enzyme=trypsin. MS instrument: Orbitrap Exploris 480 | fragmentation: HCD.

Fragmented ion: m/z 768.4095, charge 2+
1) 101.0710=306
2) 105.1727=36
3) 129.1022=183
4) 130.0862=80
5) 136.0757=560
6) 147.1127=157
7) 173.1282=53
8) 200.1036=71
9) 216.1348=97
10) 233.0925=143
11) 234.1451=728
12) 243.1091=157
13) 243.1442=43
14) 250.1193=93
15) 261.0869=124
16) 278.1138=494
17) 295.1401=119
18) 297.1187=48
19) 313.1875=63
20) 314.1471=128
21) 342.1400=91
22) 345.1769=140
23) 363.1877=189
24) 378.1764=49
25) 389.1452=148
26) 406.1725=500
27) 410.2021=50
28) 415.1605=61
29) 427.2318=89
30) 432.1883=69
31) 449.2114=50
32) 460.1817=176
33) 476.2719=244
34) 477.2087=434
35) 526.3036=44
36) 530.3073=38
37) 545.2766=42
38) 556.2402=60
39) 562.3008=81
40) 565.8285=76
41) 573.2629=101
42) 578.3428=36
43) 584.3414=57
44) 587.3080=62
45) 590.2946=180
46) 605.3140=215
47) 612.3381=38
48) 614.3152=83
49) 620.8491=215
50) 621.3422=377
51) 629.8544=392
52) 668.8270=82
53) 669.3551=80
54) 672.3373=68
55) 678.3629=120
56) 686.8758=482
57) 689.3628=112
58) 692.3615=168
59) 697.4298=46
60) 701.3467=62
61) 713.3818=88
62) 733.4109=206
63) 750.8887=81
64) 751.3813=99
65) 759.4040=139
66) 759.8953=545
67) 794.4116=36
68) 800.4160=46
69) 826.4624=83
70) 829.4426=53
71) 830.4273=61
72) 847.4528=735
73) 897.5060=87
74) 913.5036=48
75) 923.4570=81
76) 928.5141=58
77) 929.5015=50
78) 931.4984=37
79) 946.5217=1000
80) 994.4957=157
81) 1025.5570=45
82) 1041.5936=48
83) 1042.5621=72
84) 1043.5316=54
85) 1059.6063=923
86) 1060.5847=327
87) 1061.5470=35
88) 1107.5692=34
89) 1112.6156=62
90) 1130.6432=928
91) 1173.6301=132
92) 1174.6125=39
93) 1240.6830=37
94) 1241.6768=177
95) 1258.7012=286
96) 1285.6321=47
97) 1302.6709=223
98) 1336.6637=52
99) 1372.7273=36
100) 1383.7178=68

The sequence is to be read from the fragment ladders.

The neutral mass of the precursor (m/z 768.4095, 2+) is 1534.804 Da.

y-ion series, C-terminus onward, starting at 19.018 (water plus a proton):
y1 147.1127: +128.0949 = K
y2 234.1451: +87.0324 = S
y3 363.1877: +129.0426 = E
y4 476.2719: +113.0842 = L/I
y5 605.3140: +129.0421 = E
y6 733.4109: +128.0969 = K
y7 847.4528: +114.0419 = N
y8 946.5217: +99.0689 = V
y9 1059.6063: +113.0846 = L/I
y10 1130.6432: +71.0369 = A
y11 1258.7012: +128.0580 = Q
The last y ion falls 277.11 short of MH+, which corresponds to tentatively N + Y, order unknown

b ladder from the N-terminus, baseline proton = 1.007:
b2 278.1138: +277.1065 = tentatively N + Y, order unknown
b3 406.1725: +128.0587 = Q
b4 477.2087: +71.0362 = A
b5 590.2946: +113.0859 = L/I
b6 689.3628: +99.0682 = V
b8 931.4984: +242.1356 = tentatively E + L/I, or K + N, order unknown
b10 1173.6301: +242.1317 = tentatively E + L/I, or K + N, order unknown
b11 1302.6709: +129.0408 = E
What remains between the final b ion and the whole peptide (MH+, less water)? 215.13 = tentatively K + S, order unknown

What the steps support is <277.1065>QALVNKELESK; they leave the rest open. Any L could be I.

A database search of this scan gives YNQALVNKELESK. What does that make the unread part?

YN accounts for the 277.1065 gap (calc. 277.106).
Total: 1534.799 Da calculated, 1534.804 Da from the precursor.

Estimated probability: 99%
Labelled peaks: y(8) at 946.52, y(10) at 1130.64, y(9) at 1059.61, y(7) at 847.45, y(2) at 234.15, imm. Y at 136.08, precursor-NH3 2+ at 759.90, b(3) at 406.17, b(2) at 278.11, y(12) 2+ at 686.88, b(4) at 477.21, y(11) 2+ at 629.85, y(11)-NH3 2+ at 621.34, imm. Q at 101.07, y(11) at 1258.70, y(4) at 476.27, b(11) at 1302.67, y(5) at 605.31, y(11)-H2O 2+ at 620.85, y(6) at 733.41, y(3) at 363.19, y(1)-H2O at 129.10, b(5) at 590.29, y(11)-NH3 at 1241.68, b(4)-NH3 at 460.18, int NQ at 243.11, y(1) at 147.11, b(3)-NH3 at 389.15, y(3)-H2O at 345.18, precursor-H2O 2+ at 759.40, b(10) at 1173.63, int NQA at 314.15, b(2)-NH3 at 261.09, y(12)-NH3 2+ at 678.36, b(6) at 689.36, b(5)-NH3 at 573.26, y(2)-H2O at 216.13, a(2) at 250.12, int NQAL at 427.23, a(5) at 562.30, y(1)-NH3 at 130.09, y(10) 2+ at 565.83, int QA at 200.10, b(6)-NH3 at 672.34, int QAL at 313.19, y(7)-NH3 at 830.43, y(8)-H2O at 928.51, y(7)-H2O at 829.44, y(8)-NH3 at 929.50, a(4) at 449.21, a(3) at 378.18, y(9)-H2O at 1041.59, b(11)-NH3 at 1285.63, int NK at 243.14, y(9) 2+ at 530.31, b(8) at 931.50, y(11)-H2O at 1240.68
Probably mixed in: TVDNLAETDKQFR, charge 2, m/z 768.89; its peaks: y(4) at 578.34, b(6) at 614.32, y(6) at 794.41, y(7) at 923.46, y(8) at 994.50